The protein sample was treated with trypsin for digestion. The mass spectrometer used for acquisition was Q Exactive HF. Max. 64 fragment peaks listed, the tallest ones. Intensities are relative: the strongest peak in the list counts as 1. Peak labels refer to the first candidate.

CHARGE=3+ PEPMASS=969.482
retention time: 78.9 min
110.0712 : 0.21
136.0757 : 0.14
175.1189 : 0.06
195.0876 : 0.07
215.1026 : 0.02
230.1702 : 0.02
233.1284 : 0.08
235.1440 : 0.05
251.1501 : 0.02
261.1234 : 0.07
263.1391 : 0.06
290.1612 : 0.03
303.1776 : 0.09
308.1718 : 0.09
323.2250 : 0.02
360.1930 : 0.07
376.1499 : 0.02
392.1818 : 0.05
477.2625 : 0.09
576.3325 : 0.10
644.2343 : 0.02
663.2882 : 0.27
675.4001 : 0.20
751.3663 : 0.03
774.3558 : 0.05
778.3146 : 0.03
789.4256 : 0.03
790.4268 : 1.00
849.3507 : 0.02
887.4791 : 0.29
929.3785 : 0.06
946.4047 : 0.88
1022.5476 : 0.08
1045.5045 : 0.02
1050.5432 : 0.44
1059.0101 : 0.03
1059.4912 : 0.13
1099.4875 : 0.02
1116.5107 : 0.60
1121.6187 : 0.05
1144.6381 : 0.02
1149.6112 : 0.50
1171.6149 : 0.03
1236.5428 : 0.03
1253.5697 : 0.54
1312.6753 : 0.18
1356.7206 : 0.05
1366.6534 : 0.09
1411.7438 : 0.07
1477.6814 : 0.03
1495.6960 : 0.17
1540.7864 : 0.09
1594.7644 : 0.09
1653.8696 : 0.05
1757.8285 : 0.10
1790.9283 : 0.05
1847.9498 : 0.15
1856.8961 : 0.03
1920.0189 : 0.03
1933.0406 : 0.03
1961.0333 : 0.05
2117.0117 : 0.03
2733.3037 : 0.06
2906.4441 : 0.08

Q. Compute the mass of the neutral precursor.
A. 2905.424 Da. Working: subtract the proton mass 1.00728 from the m/z, then multiply by 3.

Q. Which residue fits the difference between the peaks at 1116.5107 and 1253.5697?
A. The match is histidine (H): gap 137.0590, residue mass 137.0589.

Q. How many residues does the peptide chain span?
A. 23 amino acid residues.

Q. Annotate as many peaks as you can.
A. imm(H) = 110.0712, imm(Y) = 136.0757, y1 = 175.1189, int. HG = 195.0876, int. DV = 215.1026, int. PY-CO = 233.1284, int. YV-CO = 235.1440, int. IH = 251.1501, int. PY = 261.1234, int. YV = 263.1391, y2 = 303.1776, int. IHG = 308.1718, int. PYV = 360.1930, int. DPY = 376.1499, int. YVE = 392.1818, b2 = 477.2625, b3 = 576.3325, int. PADC[Carbamidomethyl]AE = 644.2343, y5 = 663.2882, b4 = 675.4001, int. PYVYVE = 751.3663, y6 = 778.3146, b5 = 790.4268, y7 = 849.3507, b6 = 887.4791, y8-NH3 = 929.3785, y8 = 946.4047, a7 = 1022.5476, b7 = 1050.5432, y18++ = 1059.0101, y9 = 1059.4912, y10-NH3 = 1099.4875, y10 = 1116.5107, a8 = 1121.6187, b8 = 1149.6112, y11-NH3 = 1236.5428, y11 = 1253.5697, b9 = 1312.6753, y12 = 1366.6534, b10 = 1411.7438, y13-H2O = 1477.6814, y13 = 1495.6960, b11 = 1540.7864, y14 = 1594.7644, b12 = 1653.8696, y15 = 1757.8285, b13 = 1790.9283, b14 = 1847.9498, y16 = 1856.8961, a15 = 1933.0406, b15 = 1961.0333, y18 = 2117.0117, prec = 2906.4441

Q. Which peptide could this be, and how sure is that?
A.
1) [TMTpro]-GDVVDPYVYVEIHGIPADC[Carbamidomethyl]AEQR - confident, 99%

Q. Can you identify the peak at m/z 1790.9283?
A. At m/z 1790.9283 the ion is b13, which denotes the first 13 residues (GDVVDPYVYVEIH), charge 1+.

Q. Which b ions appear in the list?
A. b2, b3, b4, b5, b6, b7, b8, b9, b10, b11, b12, b13, b14 and b15.